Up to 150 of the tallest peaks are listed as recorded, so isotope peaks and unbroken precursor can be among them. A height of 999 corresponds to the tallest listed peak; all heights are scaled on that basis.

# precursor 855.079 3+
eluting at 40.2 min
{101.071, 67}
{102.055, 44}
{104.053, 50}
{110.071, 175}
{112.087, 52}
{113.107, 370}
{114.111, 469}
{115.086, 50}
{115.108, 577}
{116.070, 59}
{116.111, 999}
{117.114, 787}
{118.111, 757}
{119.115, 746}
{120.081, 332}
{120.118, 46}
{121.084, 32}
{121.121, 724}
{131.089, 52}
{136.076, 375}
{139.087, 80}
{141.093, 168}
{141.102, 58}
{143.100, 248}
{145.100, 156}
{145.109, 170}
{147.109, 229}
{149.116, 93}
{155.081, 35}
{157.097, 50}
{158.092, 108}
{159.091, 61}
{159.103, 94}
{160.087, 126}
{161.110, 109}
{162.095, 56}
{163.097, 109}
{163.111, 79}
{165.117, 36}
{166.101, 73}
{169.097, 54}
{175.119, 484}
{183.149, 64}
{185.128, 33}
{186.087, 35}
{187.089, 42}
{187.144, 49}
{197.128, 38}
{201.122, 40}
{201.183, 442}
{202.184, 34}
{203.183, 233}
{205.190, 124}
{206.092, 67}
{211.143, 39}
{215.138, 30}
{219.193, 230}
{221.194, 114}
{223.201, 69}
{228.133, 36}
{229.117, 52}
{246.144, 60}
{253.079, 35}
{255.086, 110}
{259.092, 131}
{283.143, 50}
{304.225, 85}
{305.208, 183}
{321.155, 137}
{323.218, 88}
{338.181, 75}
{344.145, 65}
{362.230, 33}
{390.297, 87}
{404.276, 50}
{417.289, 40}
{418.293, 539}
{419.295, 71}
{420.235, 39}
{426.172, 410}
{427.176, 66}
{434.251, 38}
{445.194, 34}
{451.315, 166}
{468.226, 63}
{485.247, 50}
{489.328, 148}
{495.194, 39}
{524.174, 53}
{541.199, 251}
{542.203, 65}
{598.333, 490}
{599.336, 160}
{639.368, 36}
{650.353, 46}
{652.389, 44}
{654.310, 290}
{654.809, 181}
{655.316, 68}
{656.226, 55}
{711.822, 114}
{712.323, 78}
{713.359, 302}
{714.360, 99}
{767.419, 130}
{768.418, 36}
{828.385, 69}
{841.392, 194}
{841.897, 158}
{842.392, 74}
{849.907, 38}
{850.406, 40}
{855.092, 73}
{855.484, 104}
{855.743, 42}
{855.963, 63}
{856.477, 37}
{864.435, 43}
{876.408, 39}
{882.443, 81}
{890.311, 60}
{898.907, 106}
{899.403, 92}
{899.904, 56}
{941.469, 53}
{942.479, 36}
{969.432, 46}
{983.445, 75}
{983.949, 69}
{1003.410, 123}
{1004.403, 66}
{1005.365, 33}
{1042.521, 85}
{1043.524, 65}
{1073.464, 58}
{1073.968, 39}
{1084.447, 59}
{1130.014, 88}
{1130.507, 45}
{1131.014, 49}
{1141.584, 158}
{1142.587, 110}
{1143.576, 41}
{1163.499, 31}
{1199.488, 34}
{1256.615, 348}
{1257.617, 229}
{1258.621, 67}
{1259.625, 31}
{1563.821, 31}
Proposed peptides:
- (+304.21)-LAYDDGRDN(-17.03)DVTIDDLFYR, 70%
- something unlisted, 30%
Ion assignments: 175.119 is y1, 338.181 is y2, 485.247 is y3, 598.333 is y4, 713.359 is y5, 828.385 is y6, 941.469 is y7, 1042.521 is y8, 1141.584 is y9, 1256.615 is y10, 841.392 is y14++, 898.907 is y15++, 1073.464 is y18++, 418.293 is b1, 489.328 is b2, 652.389 is b3, 767.419 is b4, 882.443 is b5, 654.310 is b9++, 711.822 is b10++, 983.445 is b15++, 158.092 is y1-NH3, 321.155 is y2-NH3, 468.226 is y3-NH3, 864.435 is b5-H2O, 390.297 is a1, 187.144 is int TI-CO, 197.128 is int TI-H2O, 201.122 is int VT, 215.138 is int TI, 229.117 is int ID, 344.145 is int IDD, 426.172 is int GRDN(-17.03), 445.194 is int TIDD, 112.087 is imm. R-NH3, 136.076 is imm. Y, 113.107 is reporter ion, 114.111 is reporter ion, 115.108 is reporter ion, 116.111 is reporter ion, 117.114 is reporter ion, 118.111 is reporter ion, 119.115 is reporter ion, 120.118 is reporter ion, 121.121 is reporter ion, 419.295 is b1 isotope, 427.176 is int GRDN(-17.03) isotope, 599.336 is y4 isotope, 654.809 is b9++ isotope, 655.316 is b9++ 2nd isotope, 712.323 is b10++ isotope, 714.360 is y5 isotope, 768.418 is b4 isotope, 841.897 is y14++ isotope, 842.392 is y14++ 2nd isotope, 899.403 is y15++ isotope, 899.904 is y15++ 2nd isotope, 942.479 is y7 isotope, 983.949 is b15++ isotope, 1043.524 is y8 isotope, 1073.968 is y18++ isotope, 1142.587 is y9 isotope, 1257.617 is y10 isotope, 1258.621 is y10 2nd isotope, 1259.625 is y10 3rd isotope

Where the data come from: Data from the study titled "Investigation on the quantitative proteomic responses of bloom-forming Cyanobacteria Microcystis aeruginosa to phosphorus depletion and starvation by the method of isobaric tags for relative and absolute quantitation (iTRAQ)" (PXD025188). Sample organism: Microcystis aeruginosa. The study asks how phosphorus limitation changes the proteome of the bloom-forming cyanobacterium Microcystis aeruginosa FACHB-905 and its microcystin production. Cultures were grown for 7 days at 5.4, 0.054 or 0 mg/L phosphorus, and biological replicates were combined in one 8-plex iTRAQ experiment. The runs are the 15 SCX fractions of that single labelled mixture. Sample details: strain: FACHB-905; material: cells; medium: BG-11 with varied phosphorus; time: 7 days; mixed conditions: phosphorus 5.4 mg/L (2 replicates), 0.054 mg/L (3 replicates), 0 mg/L (3 replicates); fraction: SCX fraction 9. Digested with trypsin. The mass spectrometer used was Q Exactive HF, with HCD as the fragmentation method.